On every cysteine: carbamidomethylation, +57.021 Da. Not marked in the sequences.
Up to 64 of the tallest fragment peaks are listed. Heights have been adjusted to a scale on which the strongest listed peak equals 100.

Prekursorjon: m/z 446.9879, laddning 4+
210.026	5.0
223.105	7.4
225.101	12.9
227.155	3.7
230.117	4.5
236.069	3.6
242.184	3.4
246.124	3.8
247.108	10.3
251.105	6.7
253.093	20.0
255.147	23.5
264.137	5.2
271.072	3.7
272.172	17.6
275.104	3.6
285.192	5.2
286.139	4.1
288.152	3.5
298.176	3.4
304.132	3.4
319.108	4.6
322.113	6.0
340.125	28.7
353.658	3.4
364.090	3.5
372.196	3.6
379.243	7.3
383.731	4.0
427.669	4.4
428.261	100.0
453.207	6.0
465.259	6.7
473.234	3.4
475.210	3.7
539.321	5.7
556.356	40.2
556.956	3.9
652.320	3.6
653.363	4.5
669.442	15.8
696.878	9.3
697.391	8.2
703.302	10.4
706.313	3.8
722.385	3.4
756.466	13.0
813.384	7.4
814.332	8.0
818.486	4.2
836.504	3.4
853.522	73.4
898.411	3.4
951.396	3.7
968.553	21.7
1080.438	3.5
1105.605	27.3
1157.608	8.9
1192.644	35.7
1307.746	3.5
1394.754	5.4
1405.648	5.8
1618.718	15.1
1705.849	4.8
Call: TQYSLSHDPSLKGVPR 99%
Calculated mass: 1783.9217 Da; Precursor error: +0.4 ppm; Bonds covered: 12 of 15; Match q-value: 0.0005; From protein: C-1-tetrahydrofolate synthase, mitochondrial (MIS1, P09440); Taxon: Saccharomyces cerevisiae; Observed mass: 1783.922 Da
Marked peaks: 230.117 [b2], 242.184 [int LK], 253.093 [int HD], 255.147 [y2-NH3], 272.172 [y2], 285.192 [int KGV], 298.176 [int PSL], 322.113 [int SHD-H2O], 340.125 [int SHD], 428.261 [y4], 453.207 [int LSHD], 539.321 [y5-NH3], 556.356 [y5], 653.363 [y12(2+)], 669.442 [y6], 696.878 [y13(2+)], 756.466 [y7], 836.504 [y8-NH3], 853.522 [y8], 968.553 [y9], 1105.605 [y10], 1192.644 [y11]

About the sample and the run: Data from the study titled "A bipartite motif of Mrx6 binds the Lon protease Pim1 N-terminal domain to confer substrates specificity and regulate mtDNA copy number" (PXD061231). The biological source of the sample is Saccharomyces cerevisiae. Sample details: material: mitochondria. Proteins were digested with trypsin. Acquisition instrument: impact II. Charge deconvolution was applied to those fragments whose charge was readable.